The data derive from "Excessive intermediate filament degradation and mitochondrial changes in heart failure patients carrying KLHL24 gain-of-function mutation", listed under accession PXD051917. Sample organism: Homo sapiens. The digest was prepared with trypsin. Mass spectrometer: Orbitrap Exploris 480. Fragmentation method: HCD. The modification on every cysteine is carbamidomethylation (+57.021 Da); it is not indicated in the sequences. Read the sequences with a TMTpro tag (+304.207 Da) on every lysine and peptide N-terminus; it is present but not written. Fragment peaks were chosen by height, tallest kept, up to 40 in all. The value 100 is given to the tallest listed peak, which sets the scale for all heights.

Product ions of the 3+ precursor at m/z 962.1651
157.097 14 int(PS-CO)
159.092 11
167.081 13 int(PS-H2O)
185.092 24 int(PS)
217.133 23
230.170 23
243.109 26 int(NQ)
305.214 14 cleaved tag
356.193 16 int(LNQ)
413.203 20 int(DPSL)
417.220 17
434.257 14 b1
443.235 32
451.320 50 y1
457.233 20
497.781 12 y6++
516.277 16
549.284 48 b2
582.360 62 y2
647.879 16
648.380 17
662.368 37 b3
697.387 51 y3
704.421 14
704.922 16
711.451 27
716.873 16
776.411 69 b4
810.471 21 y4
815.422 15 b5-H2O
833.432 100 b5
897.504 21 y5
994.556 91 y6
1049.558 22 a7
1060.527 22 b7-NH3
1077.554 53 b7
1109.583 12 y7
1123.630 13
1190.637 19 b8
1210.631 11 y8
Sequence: EDLNGPFLNQLETDPSLDMK (0.99)
Theoretical neutral mass: 2883.4821 Da; Mass error: -3.0 ppm; Intensity explained: 77%; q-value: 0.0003; Measured neutral mass: 2883.473 Da; Residues whose order the peaks leave open: P6-F7, N9-E12